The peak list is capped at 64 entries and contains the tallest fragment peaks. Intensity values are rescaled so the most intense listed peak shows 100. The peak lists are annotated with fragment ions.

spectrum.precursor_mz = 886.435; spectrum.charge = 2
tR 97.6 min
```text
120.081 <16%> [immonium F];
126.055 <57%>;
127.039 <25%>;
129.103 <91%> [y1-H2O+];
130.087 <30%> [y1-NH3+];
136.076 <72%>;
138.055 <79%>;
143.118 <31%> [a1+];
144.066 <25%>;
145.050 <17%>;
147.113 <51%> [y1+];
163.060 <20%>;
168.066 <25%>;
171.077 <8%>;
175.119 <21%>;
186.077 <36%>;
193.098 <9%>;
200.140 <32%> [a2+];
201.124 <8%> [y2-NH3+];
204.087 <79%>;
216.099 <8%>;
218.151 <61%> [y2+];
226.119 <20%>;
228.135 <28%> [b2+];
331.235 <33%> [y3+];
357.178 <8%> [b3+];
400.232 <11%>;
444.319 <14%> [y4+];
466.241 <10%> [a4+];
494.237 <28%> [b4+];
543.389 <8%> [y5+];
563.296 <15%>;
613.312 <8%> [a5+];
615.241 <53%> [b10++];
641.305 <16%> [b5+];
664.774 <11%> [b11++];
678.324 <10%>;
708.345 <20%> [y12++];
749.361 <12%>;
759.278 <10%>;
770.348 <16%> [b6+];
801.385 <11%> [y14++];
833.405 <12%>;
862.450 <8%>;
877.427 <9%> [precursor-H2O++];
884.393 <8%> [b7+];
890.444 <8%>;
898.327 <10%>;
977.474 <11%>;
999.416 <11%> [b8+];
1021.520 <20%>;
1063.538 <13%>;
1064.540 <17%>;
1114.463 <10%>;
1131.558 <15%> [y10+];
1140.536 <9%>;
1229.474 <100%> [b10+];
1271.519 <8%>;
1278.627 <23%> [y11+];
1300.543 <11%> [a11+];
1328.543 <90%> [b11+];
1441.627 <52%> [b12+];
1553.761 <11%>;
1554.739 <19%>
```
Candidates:
1. [Carbamidomethyl]-LGEHFENDDDVIIAK | 70%
Measured neutral mass: 1770.855 Da

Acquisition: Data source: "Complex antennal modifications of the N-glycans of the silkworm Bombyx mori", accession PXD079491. The sample was sourced from Bombyx mori. Silkworm proteins, HILIC-enriched and trypsin-digested in solution (or gel bands in-gel digested), run on an Ultimate 3000 nano-HPLC with PepMap precolumn and a Q Exactive HF by LC-MS/MS. Proteolysis: trypsin. The instrument was Q Exactive HF, and the fragmentation method was HCD.